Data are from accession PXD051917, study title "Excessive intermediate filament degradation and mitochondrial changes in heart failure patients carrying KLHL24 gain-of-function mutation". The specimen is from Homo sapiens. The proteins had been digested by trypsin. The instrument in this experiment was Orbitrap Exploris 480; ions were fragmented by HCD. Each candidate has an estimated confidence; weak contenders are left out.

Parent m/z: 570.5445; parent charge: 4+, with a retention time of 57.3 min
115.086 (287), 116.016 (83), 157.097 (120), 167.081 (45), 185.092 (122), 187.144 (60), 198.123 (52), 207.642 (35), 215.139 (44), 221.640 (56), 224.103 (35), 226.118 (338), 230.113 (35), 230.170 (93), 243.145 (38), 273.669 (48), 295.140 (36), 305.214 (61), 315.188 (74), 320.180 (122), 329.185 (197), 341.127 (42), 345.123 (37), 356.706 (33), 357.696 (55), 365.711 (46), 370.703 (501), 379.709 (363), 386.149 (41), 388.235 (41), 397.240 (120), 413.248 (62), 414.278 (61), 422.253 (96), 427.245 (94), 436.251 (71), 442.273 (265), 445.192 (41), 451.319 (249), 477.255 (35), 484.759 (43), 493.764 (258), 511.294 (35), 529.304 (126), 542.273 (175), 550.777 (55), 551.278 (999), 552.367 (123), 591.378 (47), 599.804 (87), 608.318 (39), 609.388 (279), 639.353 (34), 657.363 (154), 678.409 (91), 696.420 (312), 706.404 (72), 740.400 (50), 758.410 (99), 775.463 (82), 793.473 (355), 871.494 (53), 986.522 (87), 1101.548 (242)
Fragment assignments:
451.319 → y(1)
552.367 → y(2)
609.388 → y(3)
696.420 → y(4)
793.473 → y(5)
397.240 → y(5)^2+
477.255 → y(6)^2+
442.273 → b(1)
221.640 → b(1)^2+
529.304 → b(2)
657.363 → b(3)
329.185 → b(3)^2+
758.410 → b(4)
379.709 → b(4)^2+
871.494 → b(5)
436.251 → b(5)^2+
986.522 → b(6)
493.764 → b(6)^2+
1101.548 → b(7)
551.278 → b(7)^2+
599.804 → b(8)^2+
591.378 → y(3)-H2O
678.409 → y(4)-H2O
775.463 → y(5)-H2O
388.235 → y(5)-H2O^2+
511.294 → b(2)-H2O
639.353 → b(3)-H2O
320.180 → b(3)-H2O^2+
740.400 → b(4)-H2O
370.703 → b(4)-H2O^2+
427.245 → b(5)-H2O^2+
484.759 → b(6)-H2O^2+
542.273 → b(7)-H2O^2+
414.278 → a(1)
157.097 → int PS-CO
167.081 → int PS-H2O
185.092 → int PS
187.144 → int TI-CO
198.123 → int PQ-CO
215.139 → int TI
226.118 → int PQ
230.113 → int QT
345.123 → int C(cam)PS
386.149 → int PQC(cam)
445.192 → int TIDD
305.214 → cleaved tag
Leading candidate: (tmtpro)-HSQTIDDPQC(cam)PSGTK(tmtpro), probability 99%
PTMs: a TMTpro tag on the N-terminus, carbamidomethylation on C10 and a TMTpro tag on K15 | Theoretical neutral mass: 2278.1509 Da | Intensity explained: 85% | Bond coverage: 14 of 14 | Precursor neutral mass: 2278.149 Da | Order not fixed by the main ion series: none